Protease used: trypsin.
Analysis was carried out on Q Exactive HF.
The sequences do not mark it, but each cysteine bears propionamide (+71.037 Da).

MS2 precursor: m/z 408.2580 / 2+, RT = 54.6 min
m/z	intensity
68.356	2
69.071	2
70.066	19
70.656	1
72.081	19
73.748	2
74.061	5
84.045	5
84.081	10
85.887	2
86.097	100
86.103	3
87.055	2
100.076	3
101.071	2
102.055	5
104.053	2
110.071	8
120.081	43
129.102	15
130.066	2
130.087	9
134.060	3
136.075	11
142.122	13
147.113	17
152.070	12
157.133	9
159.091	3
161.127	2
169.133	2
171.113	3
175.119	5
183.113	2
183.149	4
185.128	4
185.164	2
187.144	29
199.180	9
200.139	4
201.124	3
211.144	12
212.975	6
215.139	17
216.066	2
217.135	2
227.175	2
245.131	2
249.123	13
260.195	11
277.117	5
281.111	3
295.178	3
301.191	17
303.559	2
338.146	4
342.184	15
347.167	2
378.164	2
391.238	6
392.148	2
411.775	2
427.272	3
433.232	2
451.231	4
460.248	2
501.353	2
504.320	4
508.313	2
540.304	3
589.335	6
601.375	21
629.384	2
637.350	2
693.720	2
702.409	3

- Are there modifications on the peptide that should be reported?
  No.

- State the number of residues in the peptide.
  7 residues long.

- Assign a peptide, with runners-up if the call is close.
  ITPLMIK
Conf.: 99%
Not ruled out: none found

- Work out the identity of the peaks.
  {"70.066": "Imm-P", "74.061": "Imm-T", "84.081": "Imm-K-NH3", "86.097": "Imm-L/I", "104.053": "Imm-M", "129.102": "y1-H2O", "130.087": "y1-NH3", "147.113": "y1", "183.149": "PL-CO internal", "187.144": "a2", "211.144": "PL internal", "215.139": "b2", "217.135": "LM-CO internal", "245.131": "LM internal", "260.195": "y2", "301.191": "y5 2+", "342.184": "PLM internal", "391.238": "y3", "504.320": "y4", "601.375": "y5", "702.409": "y6"}

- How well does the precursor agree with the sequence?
  m/z (calc) = 408.2566; error = +3.4 ppm.

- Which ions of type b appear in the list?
  b2.

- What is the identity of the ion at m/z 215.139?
  Peak m/z 215.139 -> b2: the first 2 residues (IT), charge 1+.